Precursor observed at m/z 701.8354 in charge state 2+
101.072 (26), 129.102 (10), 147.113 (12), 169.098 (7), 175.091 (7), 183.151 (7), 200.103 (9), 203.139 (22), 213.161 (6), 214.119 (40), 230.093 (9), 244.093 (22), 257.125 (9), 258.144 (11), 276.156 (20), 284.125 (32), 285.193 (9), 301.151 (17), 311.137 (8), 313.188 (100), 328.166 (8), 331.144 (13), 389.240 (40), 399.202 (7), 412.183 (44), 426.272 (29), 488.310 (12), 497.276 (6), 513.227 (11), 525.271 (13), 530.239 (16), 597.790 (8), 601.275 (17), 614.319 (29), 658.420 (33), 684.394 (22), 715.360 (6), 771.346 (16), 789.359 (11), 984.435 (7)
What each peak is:
- y3-H2O+, 313.19
- y6+, 614.32
- immonium Q, 101.07
- y2+, 203.14
- b6+, 601.28
- b5+, 530.24
- b8-H2O+, 771.35
- b3+, 331.14
- b8+, 789.36
- a2+, 175.09
- y7+, 715.36
Leading candidate: MAQQAASTPADQLA
Est. probability: 90%
Molecular formula: C57H95N17O22S
Precursor error: +0.3 ppm
Matched intensity: 36%
Bonds covered: 6 of 13
Observed mass: 1401.656 Da
Termini: one end was not made by the enzyme
Order not fixed by the main ion series: M1-Q3, Q4-A5, P9-Q12, L13-A14

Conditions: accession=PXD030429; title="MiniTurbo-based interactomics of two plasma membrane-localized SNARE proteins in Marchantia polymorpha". The sample was obtained from Marchantia polymorpha. The digestion used trypsin. The measurements used Q Exactive as the mass spectrometer and HCD for fragmentation.